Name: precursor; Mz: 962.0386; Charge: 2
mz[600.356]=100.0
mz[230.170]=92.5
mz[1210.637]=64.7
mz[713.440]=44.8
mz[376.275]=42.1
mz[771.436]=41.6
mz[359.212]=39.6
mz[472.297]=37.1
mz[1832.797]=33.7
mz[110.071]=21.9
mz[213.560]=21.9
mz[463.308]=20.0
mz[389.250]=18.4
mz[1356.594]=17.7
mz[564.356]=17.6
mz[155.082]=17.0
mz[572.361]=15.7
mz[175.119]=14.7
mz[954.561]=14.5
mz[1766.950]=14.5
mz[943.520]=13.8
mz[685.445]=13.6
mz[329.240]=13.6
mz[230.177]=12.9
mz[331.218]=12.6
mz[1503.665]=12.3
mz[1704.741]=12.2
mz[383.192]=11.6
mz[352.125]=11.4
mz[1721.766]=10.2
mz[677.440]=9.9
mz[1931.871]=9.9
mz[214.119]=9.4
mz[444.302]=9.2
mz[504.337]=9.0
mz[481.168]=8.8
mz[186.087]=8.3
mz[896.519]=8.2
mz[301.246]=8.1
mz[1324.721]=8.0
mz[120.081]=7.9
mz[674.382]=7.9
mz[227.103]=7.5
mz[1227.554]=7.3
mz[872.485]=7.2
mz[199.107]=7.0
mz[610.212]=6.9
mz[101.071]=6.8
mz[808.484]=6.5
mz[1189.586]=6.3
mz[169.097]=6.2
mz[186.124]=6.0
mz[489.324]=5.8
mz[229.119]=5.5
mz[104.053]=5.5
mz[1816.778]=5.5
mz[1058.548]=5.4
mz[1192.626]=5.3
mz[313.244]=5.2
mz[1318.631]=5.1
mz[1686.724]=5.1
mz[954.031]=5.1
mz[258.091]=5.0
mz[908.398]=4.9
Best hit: [TMT6plex]-ELQLPSMSMLTSK[TMT6plex]
Posterior probability: 99%
Modified residues: a TMT 6/10/11-plex tag on the N-terminus and a TMT 6/10/11-plex tag on K13 | Molecular formula: C78[13C]8H149N17[15N]2O25S2 | Calculated monoisotopic mass: 1922.0623 Da | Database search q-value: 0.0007 | From protein: E3 ubiquitin-protein ligase HUWE1 (HUWE1, Q7Z6Z7) | Taxon: Homo sapiens | Measured neutral mass: 1922.063 Da | Residues the ladder does not order: P5-S8
Ions assigned:
mz[600.356]=100.0 b3
mz[230.170]=92.5 whole tag
mz[1210.637]=64.7 y9
mz[713.440]=44.8 b4
mz[376.275]=42.1 y1
mz[771.436]=41.6 ?
mz[359.212]=39.6 b1
mz[472.297]=37.1 b2
mz[1832.797]=33.7 ?
mz[110.071]=21.9 ?
mz[213.560]=21.9 ?
mz[463.308]=20.0 y2
mz[389.250]=18.4 ?
mz[1356.594]=17.7 ?
mz[564.356]=17.6 y3
mz[155.082]=17.0 ?
mz[572.361]=15.7 a3
mz[175.119]=14.7 ?
mz[954.561]=14.5 ?
mz[1766.950]=14.5 ?
mz[943.520]=13.8 ?
mz[685.445]=13.6 a4
mz[329.240]=13.6 ?
mz[230.177]=12.9 ?
mz[331.218]=12.6 a1
mz[1503.665]=12.3 ?
mz[1704.741]=12.2 ?
mz[383.192]=11.6 ?
mz[352.125]=11.4 ?
mz[1721.766]=10.2 ?
mz[677.440]=9.9 y4
mz[1931.871]=9.9 ?
mz[214.119]=9.4 ?
mz[444.302]=9.2 a2
mz[504.337]=9.0 ?
mz[481.168]=8.8 ?
mz[186.087]=8.3 ?
mz[896.519]=8.2 ?
mz[301.246]=8.1 ?
mz[1324.721]=8.0 ?
mz[120.081]=7.9 ?
mz[674.382]=7.9 ?
mz[227.103]=7.5 ?
mz[1227.554]=7.3 ?
mz[872.485]=7.2 ?
mz[199.107]=7.0 ?
mz[610.212]=6.9 ?
mz[101.071]=6.8 Q immonium
mz[808.484]=6.5 y5
mz[1189.586]=6.3 ?
mz[169.097]=6.2 ?
mz[186.124]=6.0 ?
mz[489.324]=5.8 ?
mz[229.119]=5.5 ?
mz[104.053]=5.5 M immonium
mz[1816.778]=5.5 ?
mz[1058.548]=5.4 ?
mz[1192.626]=5.3 y9-H2O
mz[313.244]=5.2 ?
mz[1318.631]=5.1 ?
mz[1686.724]=5.1 ?
mz[954.031]=5.1 ?
mz[258.091]=5.0 ?
mz[908.398]=4.9 ?

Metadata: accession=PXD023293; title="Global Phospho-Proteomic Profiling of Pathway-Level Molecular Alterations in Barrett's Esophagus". The sample was sourced from Homo sapiens. Recorded for this sample: material: esophageal biopsy; multiplexed: Barrett's esophagus, paired adjacent normal and non-Barrett's control biopsies. Digestion: trypsin. Measurements were performed with Q Exactive HF-X as the instrument. Fragments with a clear isotope pattern were recalculated as singly charged ions.